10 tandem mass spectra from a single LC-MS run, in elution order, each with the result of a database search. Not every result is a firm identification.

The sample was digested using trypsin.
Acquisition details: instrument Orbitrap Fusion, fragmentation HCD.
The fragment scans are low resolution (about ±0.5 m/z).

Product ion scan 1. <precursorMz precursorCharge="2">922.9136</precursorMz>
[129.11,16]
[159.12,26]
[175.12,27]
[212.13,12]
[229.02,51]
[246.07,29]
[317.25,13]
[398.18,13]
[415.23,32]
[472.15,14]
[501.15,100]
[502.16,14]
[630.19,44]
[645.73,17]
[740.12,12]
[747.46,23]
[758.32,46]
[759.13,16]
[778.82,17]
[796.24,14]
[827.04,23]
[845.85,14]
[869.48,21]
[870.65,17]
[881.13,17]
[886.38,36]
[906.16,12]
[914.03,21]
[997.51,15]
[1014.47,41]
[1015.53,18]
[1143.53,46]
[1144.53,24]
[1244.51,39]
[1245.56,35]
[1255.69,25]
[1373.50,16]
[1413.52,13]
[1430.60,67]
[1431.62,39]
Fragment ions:
175.12 y1
246.07 y2
317.25 y3
501.15 y5
630.19 y6
758.32 y7
886.38 y8
1014.47 y9
1143.53 y10
1244.51 y11
1373.50 y12
1430.60 y13
229.02 b2
415.23 b3
472.15 b4
997.51 y9-17
212.13 b2-17
398.18 b3-17
1413.52 a12 or y13-17
914.03 parent-18^2
159.12 immonium W
502.16 y5+i
759.13 y7+i
1015.53 y9+i
1144.53 y10+i
1245.56 y11+i
1431.62 y13+i
Rank 1: NNWGQ(+0.98)TEQQQEPSAAR (prob. 85%)

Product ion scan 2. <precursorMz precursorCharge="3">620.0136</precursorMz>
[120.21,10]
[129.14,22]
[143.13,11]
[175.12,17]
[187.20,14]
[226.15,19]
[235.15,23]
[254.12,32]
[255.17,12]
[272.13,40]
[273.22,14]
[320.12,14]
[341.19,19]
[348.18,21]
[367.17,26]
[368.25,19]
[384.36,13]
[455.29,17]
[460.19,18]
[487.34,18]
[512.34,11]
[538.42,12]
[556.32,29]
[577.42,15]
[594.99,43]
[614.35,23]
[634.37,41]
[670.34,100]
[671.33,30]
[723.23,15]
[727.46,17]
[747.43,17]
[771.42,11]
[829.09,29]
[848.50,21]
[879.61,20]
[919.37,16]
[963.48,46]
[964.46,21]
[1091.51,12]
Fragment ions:
175.12 y1
487.34 y4
634.37 y5
747.43 y6
848.50 y7
963.48 y8
1091.51 y9
594.99 y10^2
143.13 b2^2
455.29 b4
670.34 b6
384.36 b7^2
129.14 a1
556.32 b5 or b10^2
614.35 parent-18^3
671.33 b6+i
964.46 y8+i
Rank 1: RQAVTNPQN(+0.98)TLFAIKR (prob. 90%) or RQAVTNPQ(+0.98)NTLFAIKR (prob. 10%)

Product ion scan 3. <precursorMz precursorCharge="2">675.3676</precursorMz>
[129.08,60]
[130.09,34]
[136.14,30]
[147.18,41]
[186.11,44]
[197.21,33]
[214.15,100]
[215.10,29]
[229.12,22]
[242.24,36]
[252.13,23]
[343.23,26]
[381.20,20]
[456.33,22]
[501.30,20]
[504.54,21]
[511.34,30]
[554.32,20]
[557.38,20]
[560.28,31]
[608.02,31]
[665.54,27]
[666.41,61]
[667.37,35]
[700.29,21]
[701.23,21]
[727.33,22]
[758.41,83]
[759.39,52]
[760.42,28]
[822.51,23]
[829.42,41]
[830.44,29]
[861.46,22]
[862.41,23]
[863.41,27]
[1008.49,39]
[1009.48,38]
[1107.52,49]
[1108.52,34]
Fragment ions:
147.18 y1
381.20 y3
861.46 y7
1008.49 y8
1107.52 y9
554.32 y9^2
242.24 b2
129.08 y1-18
700.29 b6-18
214.15 a2
136.14 immonium Y
1108.52 y9+i
Rank 1: QIVFTEHLAYK picked at isotope +1 (prob. 99%)

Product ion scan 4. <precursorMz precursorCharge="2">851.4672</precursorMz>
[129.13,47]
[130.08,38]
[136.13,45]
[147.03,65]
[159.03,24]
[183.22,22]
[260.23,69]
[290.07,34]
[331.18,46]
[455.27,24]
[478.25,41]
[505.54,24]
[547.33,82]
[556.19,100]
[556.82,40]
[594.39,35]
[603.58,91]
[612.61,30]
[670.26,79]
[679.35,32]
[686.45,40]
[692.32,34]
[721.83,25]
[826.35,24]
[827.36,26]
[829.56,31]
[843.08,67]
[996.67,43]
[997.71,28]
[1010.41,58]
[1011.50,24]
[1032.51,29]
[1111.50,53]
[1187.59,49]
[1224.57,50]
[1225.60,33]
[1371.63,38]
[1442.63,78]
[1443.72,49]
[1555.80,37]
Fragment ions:
147.03 y1
260.23 y2
331.18 y3
478.25 y4
692.32 y6
1032.51 y9
455.27 b4
556.19 b5
670.26 b6
1010.41 b9
505.54 b9^2
1111.50 b10
1224.57 b11
1371.63 b12
686.45 b12^2
1442.63 b13
721.83 b13^2
1555.80 b14
129.13 a1
1011.50 b9+i
1225.60 b11+i
1443.72 b13+i
Rank 1: RQAVTNPQN(+0.98)TLFAIK (prob. 90%) or RQAVTNPQ(+0.98)NTLFAIK (prob. 5%)

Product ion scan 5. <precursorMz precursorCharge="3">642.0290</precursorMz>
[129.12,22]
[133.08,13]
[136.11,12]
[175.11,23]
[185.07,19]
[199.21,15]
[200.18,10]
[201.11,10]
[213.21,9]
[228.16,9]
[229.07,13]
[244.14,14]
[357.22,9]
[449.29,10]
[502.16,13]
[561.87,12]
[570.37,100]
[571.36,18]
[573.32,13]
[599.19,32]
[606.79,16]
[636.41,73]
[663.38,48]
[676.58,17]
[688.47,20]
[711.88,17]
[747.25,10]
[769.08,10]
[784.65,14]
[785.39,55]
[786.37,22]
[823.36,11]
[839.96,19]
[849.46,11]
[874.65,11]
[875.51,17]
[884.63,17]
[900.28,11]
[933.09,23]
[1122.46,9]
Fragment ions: no ion series assigned
Rank 1: unassigned

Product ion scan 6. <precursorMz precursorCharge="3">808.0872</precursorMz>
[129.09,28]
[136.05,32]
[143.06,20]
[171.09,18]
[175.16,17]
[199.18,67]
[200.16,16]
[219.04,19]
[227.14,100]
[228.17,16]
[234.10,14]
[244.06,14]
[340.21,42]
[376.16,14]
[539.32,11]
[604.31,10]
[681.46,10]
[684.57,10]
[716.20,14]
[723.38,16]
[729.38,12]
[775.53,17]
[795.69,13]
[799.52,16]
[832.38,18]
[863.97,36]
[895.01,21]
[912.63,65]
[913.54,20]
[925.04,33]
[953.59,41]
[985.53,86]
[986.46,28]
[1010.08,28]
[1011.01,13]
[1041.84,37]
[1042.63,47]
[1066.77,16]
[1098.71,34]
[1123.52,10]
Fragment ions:
234.10 y2
376.16 y4
539.32 y5
681.46 y7
863.97 y17^2
985.53 y20^2
1041.84 y21^2
1098.71 y22^2
227.14 b2
340.21 b3
684.57 b13^2
129.09 y1-18
199.18 a2
136.05 immonium Y
Rank 1: ILIIGSVN(+0.98)GDRMPVAGM(+15.99)AAYAASK (prob. 40%)

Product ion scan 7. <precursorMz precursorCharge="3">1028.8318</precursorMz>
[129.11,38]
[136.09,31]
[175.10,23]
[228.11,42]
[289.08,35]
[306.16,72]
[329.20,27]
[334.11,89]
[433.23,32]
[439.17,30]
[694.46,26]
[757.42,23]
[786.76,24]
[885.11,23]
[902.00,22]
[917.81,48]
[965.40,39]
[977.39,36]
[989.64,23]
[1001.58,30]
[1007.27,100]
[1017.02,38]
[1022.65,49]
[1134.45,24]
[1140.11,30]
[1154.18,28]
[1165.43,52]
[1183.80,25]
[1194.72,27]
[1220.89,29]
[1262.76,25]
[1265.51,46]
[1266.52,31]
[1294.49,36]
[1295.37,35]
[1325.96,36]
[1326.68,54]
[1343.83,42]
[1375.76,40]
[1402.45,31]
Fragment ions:
175.10 y1
1265.51 y11
1402.45 y12
965.40 y17^2
1325.96 y23^2
1375.76 y24^2
917.81 y24^3
334.11 b2
433.23 b3
757.42 y20-18^3
306.16 a2
1022.65 parent-18^3
1266.52 y11+i
Rank 1: WFVFDTETKDLVTVHTDGNEQLSVM(+15.99)R picked at isotope +1 (prob. 85%)

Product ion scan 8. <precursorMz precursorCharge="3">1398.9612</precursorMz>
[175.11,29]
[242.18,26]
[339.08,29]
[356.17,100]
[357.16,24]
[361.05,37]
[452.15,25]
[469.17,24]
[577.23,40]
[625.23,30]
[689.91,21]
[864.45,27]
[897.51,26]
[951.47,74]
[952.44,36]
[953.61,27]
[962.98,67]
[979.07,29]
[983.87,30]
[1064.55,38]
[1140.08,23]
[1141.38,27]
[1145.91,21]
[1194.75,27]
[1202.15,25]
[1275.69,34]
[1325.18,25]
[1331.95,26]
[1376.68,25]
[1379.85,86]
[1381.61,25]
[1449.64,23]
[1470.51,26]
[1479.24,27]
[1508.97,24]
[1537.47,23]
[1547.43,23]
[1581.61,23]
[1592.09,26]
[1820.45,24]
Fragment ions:
175.11 y1
361.05 y2
577.23 y4
864.45 y7
951.47 y8
1064.55 y9
1379.85 y12
1581.61 y14
1592.09 y29^2
1820.45 y33^2
356.17 b3
469.17 b4
897.51 b8
1508.97 b13
339.08 b3-17
962.98 b17^2 or y17^2
357.16 b3+i
952.44 y8+i
Rank 1: LNQLSNQVDNLRLADN(+0.98)DSDGSPMDSDGEELSSSISEWR (prob. 45%) or LNQLSNQVDN(+0.98)LRLADNDSDGSPMDSDGEELSSSISEWR (prob. 25%)

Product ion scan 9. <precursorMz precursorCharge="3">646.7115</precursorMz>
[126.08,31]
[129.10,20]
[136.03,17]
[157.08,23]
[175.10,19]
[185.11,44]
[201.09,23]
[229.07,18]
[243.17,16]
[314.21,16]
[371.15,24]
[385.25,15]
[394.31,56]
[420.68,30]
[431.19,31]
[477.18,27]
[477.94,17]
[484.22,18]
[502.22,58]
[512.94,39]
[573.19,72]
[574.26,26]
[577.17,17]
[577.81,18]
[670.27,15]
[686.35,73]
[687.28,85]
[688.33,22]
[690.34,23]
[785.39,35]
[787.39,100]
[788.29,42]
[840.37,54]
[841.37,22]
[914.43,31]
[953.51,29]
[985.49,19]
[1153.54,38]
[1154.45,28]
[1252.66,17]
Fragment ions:
175.10 y1
431.19 y4
502.22 y5
573.19 y6
686.35 y7
785.39 y8
914.43 y9
985.49 y10
670.27 b6
840.37 b7
420.68 b7^2
953.51 b8
477.18 b8^2
512.94 b9^2
1153.54 b10
577.81 b10^2
385.25 b10^3
1252.66 b11
157.08 y1-18
229.07 y2-17
129.10 a1
484.22 y5-18 or y10-18^2
574.26 y6+i
841.37 b7+i
1154.45 b10+i
Rank 1: RAELEAK(+42.05)LAEVLAAANAR (prob. 90%)

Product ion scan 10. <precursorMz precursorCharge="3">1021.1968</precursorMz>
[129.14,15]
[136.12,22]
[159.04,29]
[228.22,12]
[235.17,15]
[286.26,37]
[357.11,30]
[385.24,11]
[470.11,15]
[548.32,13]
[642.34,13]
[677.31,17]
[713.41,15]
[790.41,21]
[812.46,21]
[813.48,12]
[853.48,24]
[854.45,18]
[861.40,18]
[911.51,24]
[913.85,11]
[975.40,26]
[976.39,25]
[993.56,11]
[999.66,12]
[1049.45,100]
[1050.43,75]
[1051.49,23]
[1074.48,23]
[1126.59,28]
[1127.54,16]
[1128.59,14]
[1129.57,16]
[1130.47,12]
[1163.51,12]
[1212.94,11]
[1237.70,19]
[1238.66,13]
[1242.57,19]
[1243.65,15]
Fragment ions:
286.26 y2
385.24 y3
548.32 y4
677.31 y5
790.41 y6
861.40 y7
975.40 y8
1074.48 y9
1237.70 y10
357.11 b3
642.34 b6
713.41 b7
812.46 b8
911.51 b9
1126.59 b11
136.12 immonium Y
159.04 immonium W
813.48 b8+i
1127.54 b11+i
1238.66 y10+i
Rank 1: KEVGDLAVVNTPAGEASWYVNAIEYVK(+42.05)P (prob. 85%)